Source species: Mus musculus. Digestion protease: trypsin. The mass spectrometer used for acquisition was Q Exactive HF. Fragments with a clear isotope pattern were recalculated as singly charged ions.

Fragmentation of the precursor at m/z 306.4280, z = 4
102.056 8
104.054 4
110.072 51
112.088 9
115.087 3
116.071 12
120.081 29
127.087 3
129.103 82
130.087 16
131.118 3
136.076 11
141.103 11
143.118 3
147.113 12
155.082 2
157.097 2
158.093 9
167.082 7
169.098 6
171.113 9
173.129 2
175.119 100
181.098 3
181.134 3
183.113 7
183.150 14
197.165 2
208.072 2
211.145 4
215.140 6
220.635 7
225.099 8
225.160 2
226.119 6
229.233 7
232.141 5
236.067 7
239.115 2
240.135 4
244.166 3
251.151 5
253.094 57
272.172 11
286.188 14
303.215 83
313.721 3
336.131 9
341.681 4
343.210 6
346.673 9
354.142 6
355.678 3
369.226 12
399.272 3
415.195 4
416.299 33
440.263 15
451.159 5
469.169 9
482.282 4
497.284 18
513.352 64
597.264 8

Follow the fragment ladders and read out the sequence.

The precursor is at m/z 306.4280, its charge is 4+, and its neutral mass is 1221.683 Da.

y series, read from the C-terminus, beginning at water plus a proton (19.018):
y1 175.119: +156.101 = R
y2 303.215: +128.096 = K
y3 416.299: +113.084 = L/I
y4 513.352: +97.053 = P
Between the last y ion and the whole peptide (MH+): 709.34 = a gap that this step does not resolve

b ladder, read from the N-terminal end, beginning with a proton (1.007):
b2 253.094: +252.087 = a gap that could be D + H
b3 354.142: +101.048 = T
b4 469.169: +115.027 = D
b5 597.264: +128.095 = K

Between the cleavages of b 597.264 and y 513.352, by the precursor mass: 113.08 = L/I

So far the sequence reads <252.087>TDKLPLKR, with masses in place of the unread parts. Any L could be I.

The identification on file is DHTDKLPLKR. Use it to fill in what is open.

252.087: DH, 252.086 by calculation
Calculated mass 1221.683 Da; observed 1221.683 Da.

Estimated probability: 99%
Fragment ions:
  175.119 y1
  303.215 y2
  416.299 y3
  513.352 y4
  313.721 y5(2+)
  253.094 b2
  354.142 b3
  469.169 b4
  597.264 b5
  355.678 b6(2+)
  158.093 y1-NH3
  286.188 y2-NH3
  399.272 y3-NH3
  336.131 b3-H2O
  451.159 b4-H2O
  346.673 b6-H2O(2+)
  225.099 a2
  183.150 internal LP-CO
  211.145 internal LP
  239.115 internal HT
  110.072 imm H
  112.088 imm R-NH3